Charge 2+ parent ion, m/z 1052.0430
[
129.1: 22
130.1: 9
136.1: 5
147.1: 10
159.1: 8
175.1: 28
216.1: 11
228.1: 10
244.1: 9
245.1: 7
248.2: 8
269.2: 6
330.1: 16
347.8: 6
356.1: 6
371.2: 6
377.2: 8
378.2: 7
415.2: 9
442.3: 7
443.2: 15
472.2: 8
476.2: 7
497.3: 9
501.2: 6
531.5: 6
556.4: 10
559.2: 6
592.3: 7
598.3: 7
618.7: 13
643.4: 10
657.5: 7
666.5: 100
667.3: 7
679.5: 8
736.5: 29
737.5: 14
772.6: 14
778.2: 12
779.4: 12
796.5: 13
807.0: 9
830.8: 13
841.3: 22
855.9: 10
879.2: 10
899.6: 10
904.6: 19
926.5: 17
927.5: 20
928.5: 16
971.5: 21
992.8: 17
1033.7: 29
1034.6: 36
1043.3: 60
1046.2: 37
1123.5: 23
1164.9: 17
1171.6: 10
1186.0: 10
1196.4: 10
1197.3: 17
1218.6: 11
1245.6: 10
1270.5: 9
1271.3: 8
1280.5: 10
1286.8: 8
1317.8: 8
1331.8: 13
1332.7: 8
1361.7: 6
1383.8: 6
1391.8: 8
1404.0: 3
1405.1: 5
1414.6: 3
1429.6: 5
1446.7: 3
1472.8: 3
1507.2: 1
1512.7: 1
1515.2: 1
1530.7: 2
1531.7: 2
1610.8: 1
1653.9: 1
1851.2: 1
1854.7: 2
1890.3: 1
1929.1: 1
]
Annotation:
175.1 → y1
643.4 → y5
666.5 → y12++
1446.7 → y13
216.1 → b2
330.1 → b3
443.2 → b4
556.4 → b5
657.5 → b6
1033.7 → b10
1929.1 → b18
442.3 → y3-NH3
415.2 → a4
772.6 → y6 or b7
1331.8 → y12 or b13
1043.3 → prec-H2O++
Suggested sequence: SQNIITDSSSLNAEAIRQR (0.99)
Elemental formula: C85H147N29O33
Precursor mass error: -0.1 ppm
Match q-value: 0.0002
Protein match: Spectrin beta chain, non-erythrocytic 1 (Sptbn1, Q62261)
Residues: 1548-1566
Taxon: Mus musculus
Residues the ladder does not order: S1-Q2, L11-E14, A15-Q18

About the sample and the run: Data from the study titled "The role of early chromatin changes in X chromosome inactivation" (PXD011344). Taxon: Mus musculus. Enzyme: trypsin. Instrument: Orbitrap Fusion (fragmentation by HCD). The fragment scans are low resolution (about ±0.5 m/z).